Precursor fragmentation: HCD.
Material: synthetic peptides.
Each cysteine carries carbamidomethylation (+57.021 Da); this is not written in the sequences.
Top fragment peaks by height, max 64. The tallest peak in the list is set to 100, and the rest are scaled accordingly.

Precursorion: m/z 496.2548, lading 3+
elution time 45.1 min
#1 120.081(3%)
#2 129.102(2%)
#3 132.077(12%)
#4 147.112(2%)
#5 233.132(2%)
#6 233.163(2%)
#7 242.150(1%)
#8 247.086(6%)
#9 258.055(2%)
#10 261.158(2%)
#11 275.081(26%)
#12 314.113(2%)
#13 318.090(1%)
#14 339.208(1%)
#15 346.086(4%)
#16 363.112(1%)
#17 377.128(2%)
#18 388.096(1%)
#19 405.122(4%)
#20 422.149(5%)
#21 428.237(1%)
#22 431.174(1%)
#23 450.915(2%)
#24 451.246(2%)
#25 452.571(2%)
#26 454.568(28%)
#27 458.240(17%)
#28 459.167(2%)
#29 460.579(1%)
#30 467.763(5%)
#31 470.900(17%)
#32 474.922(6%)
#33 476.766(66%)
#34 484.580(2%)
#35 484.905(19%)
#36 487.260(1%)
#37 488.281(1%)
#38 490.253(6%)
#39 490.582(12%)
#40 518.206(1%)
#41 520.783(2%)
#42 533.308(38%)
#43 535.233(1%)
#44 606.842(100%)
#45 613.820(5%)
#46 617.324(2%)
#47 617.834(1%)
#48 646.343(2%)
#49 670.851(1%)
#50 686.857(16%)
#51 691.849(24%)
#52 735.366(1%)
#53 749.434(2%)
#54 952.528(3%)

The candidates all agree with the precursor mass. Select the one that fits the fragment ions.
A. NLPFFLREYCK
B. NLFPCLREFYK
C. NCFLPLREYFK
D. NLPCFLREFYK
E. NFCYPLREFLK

Candidate C: NCFLPLREYFK. Totals of matched b and y ions: 2 for A, 4 for B, 10 for C, 4 for D and 4 for E.

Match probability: 99%
Ions assigned: 120.081 -> imm. F | 129.102 -> y1-H2O | 147.112 -> y1 | 233.163 -> int FL-CO | 247.086 -> a2 | 258.055 -> b2-NH3 | 261.158 -> int FL | 275.081 -> b2 | 405.122 -> b3-NH3 | 422.149 -> b3 | 428.237 -> y6^2 | 458.240 -> y10^3 | 467.763 -> y7-H2O^2 | 476.766 -> y7^2 | 490.253 -> prec-H2O^3 | 490.582 -> prec-NH3^3 | 518.206 -> b4-NH3 | 533.308 -> y8^2 | 535.233 -> b4 | 606.842 -> y9^2 | 686.857 -> y10^2 | 952.528 -> y7